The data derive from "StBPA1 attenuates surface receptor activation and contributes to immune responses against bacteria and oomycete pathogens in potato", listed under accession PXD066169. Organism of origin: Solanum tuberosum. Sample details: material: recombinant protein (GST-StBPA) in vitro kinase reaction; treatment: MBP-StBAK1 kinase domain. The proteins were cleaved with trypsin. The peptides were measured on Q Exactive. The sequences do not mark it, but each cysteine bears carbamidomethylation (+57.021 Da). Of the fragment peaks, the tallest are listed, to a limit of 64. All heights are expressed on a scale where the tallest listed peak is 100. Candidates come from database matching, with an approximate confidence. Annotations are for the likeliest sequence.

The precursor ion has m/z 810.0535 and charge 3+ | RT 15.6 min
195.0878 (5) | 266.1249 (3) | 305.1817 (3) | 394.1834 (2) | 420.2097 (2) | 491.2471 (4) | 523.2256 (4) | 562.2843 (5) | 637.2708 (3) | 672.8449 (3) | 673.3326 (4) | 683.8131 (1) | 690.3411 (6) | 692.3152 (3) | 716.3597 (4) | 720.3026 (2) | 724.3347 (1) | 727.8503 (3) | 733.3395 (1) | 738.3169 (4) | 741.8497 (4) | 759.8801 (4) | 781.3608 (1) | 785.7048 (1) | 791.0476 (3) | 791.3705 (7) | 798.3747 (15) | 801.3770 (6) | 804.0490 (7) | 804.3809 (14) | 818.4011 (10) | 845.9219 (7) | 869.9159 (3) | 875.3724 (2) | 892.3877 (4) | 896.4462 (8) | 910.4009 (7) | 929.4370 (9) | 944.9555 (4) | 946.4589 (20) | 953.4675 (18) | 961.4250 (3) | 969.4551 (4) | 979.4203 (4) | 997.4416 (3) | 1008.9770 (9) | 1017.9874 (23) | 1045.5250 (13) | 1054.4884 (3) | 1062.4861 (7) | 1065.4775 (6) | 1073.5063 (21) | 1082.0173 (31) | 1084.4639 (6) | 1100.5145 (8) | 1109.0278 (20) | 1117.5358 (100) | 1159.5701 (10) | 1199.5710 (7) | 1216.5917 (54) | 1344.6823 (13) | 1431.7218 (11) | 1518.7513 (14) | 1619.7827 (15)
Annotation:
305.1817	y3
420.2097	y4
491.2471	y5
562.2843	y6
690.3411	y7
818.4011	y8
946.4589	y9
1045.5250	y10
1159.5701	y11
1216.5917	y12
1344.6823	y13
672.8449	y13(2+)
1431.7218	y14
716.3597	y14(2+)
1518.7513	y15
759.8801	y15(2+)
845.9219	y17(2+)
896.4462	y18(2+)
953.4675	y19(2+)
1017.9874	y20(2+)
1082.0173	y21(2+)
1117.5358	y22(2+)
791.0476	y23(3+)
195.0878	b2
266.1249	b3
394.1834	b4
523.2256	b5
637.2708	b6
738.3169	b7
910.4009	b9
997.4416	b10
1084.4639	b11
692.3152	b14(2+)
741.8497	b15(2+)
869.9159	b17(2+)
969.4551	b19(2+)
1062.4861	b21(2+)
801.3770	y8-NH3
929.4370	y9-NH3
1199.5710	y12-NH3
944.9555	y19-NH3(2+)
1008.9770	y20-H2O(2+)
1073.5063	y21-NH3(2+)
1109.0278	y22-NH3(2+)
720.3026	b7-H2O
892.3877	b9-H2O
979.4203	b10-H2O
733.3395	b15-NH3(2+)
804.0490	precursor-H2O(3+)
804.3809	precursor-NH3(3+)
Potential peptides: {"GHAQENTATSSKGNVQQQAADSAK": 0.99}
Precursor mass error: +0.5 ppm
Explained intensity: 88%
Protein match: Nucleic acid binding protein (LOC102601596, M1CKN2)
Location: 247-270
Order not shown by the fragments: A8-T9, S22-K24